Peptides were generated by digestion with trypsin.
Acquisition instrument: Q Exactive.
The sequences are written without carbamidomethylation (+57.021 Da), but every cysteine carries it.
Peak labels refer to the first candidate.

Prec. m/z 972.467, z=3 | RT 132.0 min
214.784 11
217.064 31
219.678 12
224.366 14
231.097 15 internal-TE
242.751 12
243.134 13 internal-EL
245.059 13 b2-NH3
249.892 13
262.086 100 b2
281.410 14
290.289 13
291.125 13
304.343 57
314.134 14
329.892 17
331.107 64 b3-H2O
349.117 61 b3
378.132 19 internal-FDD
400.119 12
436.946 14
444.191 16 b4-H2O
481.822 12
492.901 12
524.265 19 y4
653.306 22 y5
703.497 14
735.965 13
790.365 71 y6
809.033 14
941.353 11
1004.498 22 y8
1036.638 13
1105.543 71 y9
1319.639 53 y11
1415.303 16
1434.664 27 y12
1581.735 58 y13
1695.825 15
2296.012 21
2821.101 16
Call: M(ox)NSLTTELVESLFDDVTTIHEAFMR
Confidence: high
Modifications: oxidation on M1; Molecular formula: C126H199N31O44S2; Measured neutral mass: 2914.379 Da; Order taken from the database: M1-N2, L4-L12, D15-V16, T18-I19, A22-R25